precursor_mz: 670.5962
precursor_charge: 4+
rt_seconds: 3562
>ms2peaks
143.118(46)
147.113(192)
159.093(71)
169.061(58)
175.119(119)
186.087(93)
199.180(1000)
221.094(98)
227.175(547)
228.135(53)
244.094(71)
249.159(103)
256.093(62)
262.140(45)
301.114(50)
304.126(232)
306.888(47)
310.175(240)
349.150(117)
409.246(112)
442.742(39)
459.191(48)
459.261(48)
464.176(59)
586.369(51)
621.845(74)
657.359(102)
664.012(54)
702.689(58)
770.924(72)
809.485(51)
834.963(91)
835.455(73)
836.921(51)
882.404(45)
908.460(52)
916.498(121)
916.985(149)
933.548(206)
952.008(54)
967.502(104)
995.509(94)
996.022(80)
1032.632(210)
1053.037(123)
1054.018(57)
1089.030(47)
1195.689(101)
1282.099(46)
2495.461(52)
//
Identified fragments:
175.119  y1
186.087  internal GQ
199.180  a2
221.094  internal YG
227.175  b2
228.135  internal NI
244.094  internal QD
301.114  internal GQD
349.150  internal YGQ
464.176  internal YGQD
621.845  y10++
657.359  y11++
664.012  y17+++
770.924  y13++
834.963  y14++
916.498  y15++
952.008  y16++
995.509  y17++
1053.037  y18++
Assignment: LLYGQDSAYQNIAHYRPISNISR
Chance of being right: 0.90
Also possible: none in contention
Molecular formula: C119H183N35O36
Calculated mass: 2678.3565 Da
Intensity explained: 52%
Bond coverage: 10 of 22
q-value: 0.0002
Protein match: EMD protein (EMD, Q3SX08)

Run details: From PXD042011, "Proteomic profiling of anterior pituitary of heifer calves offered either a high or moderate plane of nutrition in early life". The sample was sourced from Bos taurus. Recorded for this sample: material: anterior pituitary; time: 21 weeks of age. The proteins were cleaved with trypsin. The measurements used Q Exactive HF as the mass spectrometer and HCD for fragmentation.